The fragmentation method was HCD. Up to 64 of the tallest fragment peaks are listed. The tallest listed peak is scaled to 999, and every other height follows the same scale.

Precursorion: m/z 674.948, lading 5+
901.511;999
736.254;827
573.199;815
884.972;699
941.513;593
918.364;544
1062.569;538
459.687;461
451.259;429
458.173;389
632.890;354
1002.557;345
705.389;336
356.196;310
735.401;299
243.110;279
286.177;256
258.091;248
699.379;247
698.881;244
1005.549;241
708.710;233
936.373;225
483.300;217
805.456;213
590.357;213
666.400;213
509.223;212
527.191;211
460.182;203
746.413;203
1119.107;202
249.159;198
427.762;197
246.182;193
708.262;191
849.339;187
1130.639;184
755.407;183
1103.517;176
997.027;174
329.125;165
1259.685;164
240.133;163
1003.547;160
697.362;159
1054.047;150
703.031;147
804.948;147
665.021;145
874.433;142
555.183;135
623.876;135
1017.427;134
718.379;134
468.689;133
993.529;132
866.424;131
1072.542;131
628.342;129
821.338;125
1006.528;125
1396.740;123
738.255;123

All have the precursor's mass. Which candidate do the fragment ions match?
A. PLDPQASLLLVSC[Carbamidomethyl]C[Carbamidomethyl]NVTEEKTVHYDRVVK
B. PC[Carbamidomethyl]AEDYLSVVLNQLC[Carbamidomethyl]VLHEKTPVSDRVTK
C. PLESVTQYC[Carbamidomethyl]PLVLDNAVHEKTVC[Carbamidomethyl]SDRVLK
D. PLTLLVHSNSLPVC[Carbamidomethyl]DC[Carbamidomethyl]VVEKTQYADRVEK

B. Tally of matched b and y ions: 1 for A, 23 for B, 1 for C and 1 for D.

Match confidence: 99%
Matched peaks: internal NQ = 243.110, b2 = 258.091, internal SVV = 286.177, b3 = 329.125, y8++ = 451.259, b4 = 458.173, b5-H2O = 555.183, b5 = 573.199, y12++ = 698.881, y12++ M+1 = 699.379, y6 = 705.389, a6 = 708.262, y18+++ = 708.710, b6 = 736.254, y19+++ = 746.413, y14++ = 804.948, y14++ M+1 = 805.456, b7 = 849.339, y15++ = 884.972, y8 = 901.511, b8-H2O = 918.364, b8 = 936.373, y16++ = 941.513, y17-NH3++ = 997.027, y9 = 1002.557, y17++ = 1005.549, b9-H2O = 1017.427, y18-NH3++ = 1054.047, y18++ = 1062.569, y19++ = 1119.107, y10 = 1130.639, y11 = 1259.685, y12 = 1396.740